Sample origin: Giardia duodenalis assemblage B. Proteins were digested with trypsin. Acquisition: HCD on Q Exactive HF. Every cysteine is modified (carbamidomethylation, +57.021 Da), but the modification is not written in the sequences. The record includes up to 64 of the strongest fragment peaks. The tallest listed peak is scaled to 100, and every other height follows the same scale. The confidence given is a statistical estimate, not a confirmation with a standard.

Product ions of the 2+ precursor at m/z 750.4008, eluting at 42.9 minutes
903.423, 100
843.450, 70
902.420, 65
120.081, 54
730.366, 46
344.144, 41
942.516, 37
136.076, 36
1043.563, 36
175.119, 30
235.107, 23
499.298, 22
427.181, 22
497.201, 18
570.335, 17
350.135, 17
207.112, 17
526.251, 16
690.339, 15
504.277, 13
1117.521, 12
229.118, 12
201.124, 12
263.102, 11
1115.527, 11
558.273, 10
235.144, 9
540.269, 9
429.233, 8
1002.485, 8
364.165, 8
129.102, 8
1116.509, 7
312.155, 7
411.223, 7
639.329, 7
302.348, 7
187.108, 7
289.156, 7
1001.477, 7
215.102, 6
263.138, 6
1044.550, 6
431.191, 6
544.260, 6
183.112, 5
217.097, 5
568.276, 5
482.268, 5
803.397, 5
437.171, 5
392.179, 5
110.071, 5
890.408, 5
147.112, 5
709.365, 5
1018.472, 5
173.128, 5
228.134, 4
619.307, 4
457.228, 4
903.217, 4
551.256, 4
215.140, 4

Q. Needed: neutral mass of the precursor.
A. 1498.787 Da, which is the difference m/z − 1.00728 multiplied by 2.

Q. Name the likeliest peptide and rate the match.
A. IDDLTVLCAPLNR
Est. probability: 99%

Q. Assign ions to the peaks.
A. 175.119 (y1); 499.298 (y4); 570.335 (y5); 730.366 (y6); 843.450 (y7); 942.516 (y8); 1043.563 (y9); 229.118 (b2); 344.144 (b3); 457.228 (b4); 558.273 (b5); 482.268 (y4-NH3); 540.269 (b5-H2O); 639.329 (b6-H2O); 201.124 (a2); 429.233 (a4)
Apparently also in the isolation window: FSFDVPDADTIDR [z=2] - 235.107 (b2); 497.201 (b4); 504.277 (y4); 619.307 (y5); 690.339 (y6); 902.420 (y8); 1116.509 (y10)